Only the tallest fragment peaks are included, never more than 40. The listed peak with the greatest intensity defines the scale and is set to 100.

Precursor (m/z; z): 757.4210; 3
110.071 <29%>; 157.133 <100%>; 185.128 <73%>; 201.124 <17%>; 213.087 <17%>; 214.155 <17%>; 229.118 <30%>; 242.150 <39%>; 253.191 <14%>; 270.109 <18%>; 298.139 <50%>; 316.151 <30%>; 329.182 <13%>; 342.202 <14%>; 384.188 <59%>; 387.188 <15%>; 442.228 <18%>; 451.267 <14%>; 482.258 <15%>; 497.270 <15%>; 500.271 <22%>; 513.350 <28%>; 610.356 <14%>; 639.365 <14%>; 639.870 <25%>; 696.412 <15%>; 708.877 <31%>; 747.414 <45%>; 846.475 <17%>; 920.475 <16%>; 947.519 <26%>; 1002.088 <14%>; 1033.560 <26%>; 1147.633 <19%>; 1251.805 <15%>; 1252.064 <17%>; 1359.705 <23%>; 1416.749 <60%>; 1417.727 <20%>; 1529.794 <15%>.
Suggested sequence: ALLDSLQLGPDSLTVHLIHEV
ID confidence: 0.99
PTMs: none
Calculated monoisotopic mass: 2269.2318 Da
Share of listed intensity explained: 72%
Cleavages seen: 9 of 20
Protein: Neutral alpha-glucosidase AB (GANAB, Q14697)
Protein's organism: Homo sapiens
Order not fixed by the main ion series: A1-L2, L3-S5, L6-L8, G9-L13, H19-V21
Fragment assignments:
110.071: immonium H
157.133: a2
185.128: b2
201.124: int. SL
213.087: int. PD
214.155: int. LQ-CO
229.118: y2-H2O
242.150: int. LQ
270.109: int. GPD
298.139: int. LDS-H2O
316.151: int. LDS
329.182: int. SLQ
342.202: int. LLD
384.188: y3
451.267: int. LTVH
482.258: b5-H2O
497.270: y4
500.271: b5
610.356: y5
708.877: y13++
747.414: y6
846.475: y7
947.519: y8
1416.749: y13

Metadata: Taxon: Homo sapiens. Recorded for this sample: clinical group: histologically normal; time: adult; material: B cells; extract: basic reversed-phase peptide fractionation; method: basic reversed-phase fractionation, LTQ Orbitrap Elite; fraction: 02. Tandem mass spectra were obtained by HCD.